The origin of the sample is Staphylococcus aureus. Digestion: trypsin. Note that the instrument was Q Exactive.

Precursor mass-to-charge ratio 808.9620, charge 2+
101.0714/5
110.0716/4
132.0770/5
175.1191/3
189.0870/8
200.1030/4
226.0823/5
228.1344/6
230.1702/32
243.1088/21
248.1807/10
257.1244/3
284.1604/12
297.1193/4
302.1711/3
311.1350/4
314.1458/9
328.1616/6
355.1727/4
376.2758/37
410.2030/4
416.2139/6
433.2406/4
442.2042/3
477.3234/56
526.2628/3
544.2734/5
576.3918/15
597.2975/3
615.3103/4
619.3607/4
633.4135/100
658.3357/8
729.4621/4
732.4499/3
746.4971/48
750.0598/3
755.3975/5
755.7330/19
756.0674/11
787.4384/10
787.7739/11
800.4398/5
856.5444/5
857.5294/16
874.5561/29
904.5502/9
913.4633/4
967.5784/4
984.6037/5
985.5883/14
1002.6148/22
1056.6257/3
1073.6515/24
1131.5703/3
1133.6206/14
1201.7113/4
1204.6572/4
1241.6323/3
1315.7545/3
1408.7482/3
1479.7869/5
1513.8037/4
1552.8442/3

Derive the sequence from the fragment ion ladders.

Precursor at m/z 808.9620 and 2+, hence neutral mass 1615.909 Da.

For the y series, read from the C-terminus and start from water plus a proton (19.018):
y1 376.2758: +357.2580 = K(+229.16)
y2 477.3234: +101.0476 = T
y3 576.3918: +99.0684 = V
y4 633.4135: +57.0217 = G
y5 746.4971: +113.0836 = L/I
y6 874.5561: +128.0590 = Q
y7 1002.6148: +128.0587 = Q
y8 1073.6515: +71.0367 = A
y9 1201.7113: +128.0598 = Q
y10 1315.7545: +114.0432 = N
Spacing between the final y ion and MH+: 301.16 = an unread stretch

b ions read from the N-terminal end; the starting point is a proton (1.007):
b2 189.0870: +188.0797 = a mass that would fit G + M, or S + T
b3 302.1711: +113.0841 = L/I
b4 416.2139: +114.0428 = N
b5 544.2734: +128.0595 = Q
b6 615.3103: +71.0369 = A

So far the sequence reads (188.0797 Da)LNQAQQLGVTK(tmt), with masses in place of the unread parts. Leu and Ile weigh the same, so both are written L.

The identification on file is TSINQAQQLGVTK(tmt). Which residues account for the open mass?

TS weighs 188.080, for the gap of 188.0797.
Peptide mass: 1615.910 Da (calculated).

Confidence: 99%
Ion assignments: {"101.0714": "imm(Q)", "189.0870": "b2", "200.1030": "internal-QA", "228.1344": "internal-IN", "230.1702": "cleaved tag", "243.1088": "internal-NQ", "257.1244": "internal-QQ", "284.1604": "b3-H2O", "302.1711": "b3", "314.1458": "internal-NQA", "328.1616": "internal-QAQ", "376.2758": "y1", "416.2139": "b4", "442.2042": "internal-NQAQ", "477.3234": "y2", "526.2628": "b5-H2O", "544.2734": "b5", "576.3918": "y3", "597.2975": "b6-H2O", "615.3103": "b6", "633.4135": "y4", "746.4971": "y5", "856.5444": "y6-H2O", "857.5294": "y6-NH3", "874.5561": "y6", "984.6037": "y7-H2O", "985.5883": "y7-NH3", "1002.6148": "y7", "1056.6257": "y8-NH3", "1073.6515": "y8", "1201.7113": "y9", "1315.7545": "y10"}